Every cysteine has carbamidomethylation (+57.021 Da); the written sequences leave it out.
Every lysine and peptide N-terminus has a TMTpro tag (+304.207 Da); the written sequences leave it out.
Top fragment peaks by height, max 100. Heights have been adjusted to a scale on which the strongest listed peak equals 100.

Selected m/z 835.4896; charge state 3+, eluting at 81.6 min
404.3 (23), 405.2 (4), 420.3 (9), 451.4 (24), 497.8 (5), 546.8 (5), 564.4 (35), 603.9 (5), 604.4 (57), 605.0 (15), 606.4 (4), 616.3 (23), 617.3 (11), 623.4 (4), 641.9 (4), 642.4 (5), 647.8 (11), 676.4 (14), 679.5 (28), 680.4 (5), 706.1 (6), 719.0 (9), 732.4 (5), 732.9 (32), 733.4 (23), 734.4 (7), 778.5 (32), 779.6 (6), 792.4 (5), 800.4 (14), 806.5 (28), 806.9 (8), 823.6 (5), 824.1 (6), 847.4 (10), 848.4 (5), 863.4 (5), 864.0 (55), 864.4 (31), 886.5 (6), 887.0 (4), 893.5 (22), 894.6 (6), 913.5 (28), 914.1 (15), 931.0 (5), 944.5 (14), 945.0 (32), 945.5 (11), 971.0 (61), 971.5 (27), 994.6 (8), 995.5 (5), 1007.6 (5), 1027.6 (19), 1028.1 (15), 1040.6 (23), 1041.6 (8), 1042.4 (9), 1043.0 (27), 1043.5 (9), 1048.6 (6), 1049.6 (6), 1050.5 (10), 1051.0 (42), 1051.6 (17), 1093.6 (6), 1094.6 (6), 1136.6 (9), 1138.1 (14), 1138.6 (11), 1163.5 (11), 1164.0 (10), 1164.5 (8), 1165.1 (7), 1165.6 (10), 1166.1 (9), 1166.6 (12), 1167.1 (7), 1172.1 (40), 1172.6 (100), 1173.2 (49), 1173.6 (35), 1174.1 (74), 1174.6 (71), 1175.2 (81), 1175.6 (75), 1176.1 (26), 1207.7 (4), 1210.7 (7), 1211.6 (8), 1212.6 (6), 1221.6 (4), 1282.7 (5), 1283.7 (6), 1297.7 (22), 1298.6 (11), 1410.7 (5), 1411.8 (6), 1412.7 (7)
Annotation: 971.0 b12++, 604.4 b5++, 864.0 b10++, 564.4 y2, 732.9 b8++, 778.5 y4, 806.5 b9++, 679.5 y3, 913.5 b11++, 451.4 y1, 1040.6 y6, 893.5 y5, 1297.7 y9, 1027.6 b13++, 676.4 b7++, 1298.6 y9 iso1, 1041.6 y6 iso1, 1412.7 y10, 1210.7 y8, 779.6 y4 iso1, 894.6 y5 iso1, 680.4 y3 iso1, 1207.7 b5
Suggested sequence: KQLNDSGLFDVDIK (prob. 99%)
Mods: only the fixed ones; Formula: C94[13C]21H189N21[15N]6O33; Species: Streptomyces formicae; Measured neutral mass: 2503.447 Da

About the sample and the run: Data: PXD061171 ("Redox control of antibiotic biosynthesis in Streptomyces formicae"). The sample comes from Streptomyces formicae. The sample: material: whole-cell biomass; medium: SFM agar; time: 5 days growth. Digestion protease: trypsin. Precursors were fragmented using CID; instrument: Orbitrap Eclipse. MS2 resolution: low (0.5 m/z tolerance).